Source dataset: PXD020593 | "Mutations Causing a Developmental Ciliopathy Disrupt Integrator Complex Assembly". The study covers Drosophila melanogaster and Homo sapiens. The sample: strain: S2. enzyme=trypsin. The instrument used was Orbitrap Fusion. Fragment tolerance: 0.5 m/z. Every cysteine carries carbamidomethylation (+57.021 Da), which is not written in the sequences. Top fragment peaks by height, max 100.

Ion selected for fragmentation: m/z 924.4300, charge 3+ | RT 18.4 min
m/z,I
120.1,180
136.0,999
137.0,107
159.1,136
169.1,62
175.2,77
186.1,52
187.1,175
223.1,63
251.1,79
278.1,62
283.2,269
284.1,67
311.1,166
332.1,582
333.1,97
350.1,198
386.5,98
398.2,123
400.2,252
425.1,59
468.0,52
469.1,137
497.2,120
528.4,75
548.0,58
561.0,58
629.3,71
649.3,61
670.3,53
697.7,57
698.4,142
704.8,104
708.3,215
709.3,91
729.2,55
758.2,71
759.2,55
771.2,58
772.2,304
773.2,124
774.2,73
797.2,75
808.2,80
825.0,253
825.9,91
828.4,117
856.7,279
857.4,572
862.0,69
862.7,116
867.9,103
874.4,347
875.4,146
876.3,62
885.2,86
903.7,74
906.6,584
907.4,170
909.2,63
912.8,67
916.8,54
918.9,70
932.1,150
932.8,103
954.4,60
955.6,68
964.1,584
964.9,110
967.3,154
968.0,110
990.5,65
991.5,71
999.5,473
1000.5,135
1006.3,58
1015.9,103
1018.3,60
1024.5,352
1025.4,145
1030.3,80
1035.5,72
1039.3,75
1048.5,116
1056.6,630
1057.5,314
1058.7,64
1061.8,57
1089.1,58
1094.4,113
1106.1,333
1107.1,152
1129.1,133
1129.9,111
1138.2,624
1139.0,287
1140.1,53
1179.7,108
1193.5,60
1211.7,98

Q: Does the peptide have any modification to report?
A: Affirmative: oxidation on M20.

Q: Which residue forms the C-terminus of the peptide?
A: That is arginine (R).

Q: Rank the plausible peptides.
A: VSYFYNADVGNFHYGAGHPM[Oxidation]KPQR
Posterior probability: 99%

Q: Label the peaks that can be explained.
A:
120.1: imm. F
136.0: imm. Y
159.1: a2
169.1: b2-H2O
175.2: y1
187.1: b2
332.1: b3-H2O
350.1: b3
400.2: y3
497.2: b4
528.4: y4
629.3: y11^2+
704.8: y19^3+
772.2: y6
773.2: y6 isotope
828.4: y14^2+ or b7-NH3
857.4: y15^2+
862.7: y22^3+
867.9: b15^2+
903.7: b16^2+
906.6: y16^2+
932.1: b17^2+
964.1: y17^2+
999.5: y18^2+
1056.6: y19^2+
1094.4: y10
1129.1: y20-H2O^2+
1138.2: y20^2+
1211.7: y21^2+

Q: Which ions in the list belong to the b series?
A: b2, b3, b4, b15, b16 and b17.

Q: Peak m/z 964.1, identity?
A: The identity of the m/z 964.1 peak is y17^2+: the last 17 residues (DVGNFHYGAGHPMKPQR), charge 2+.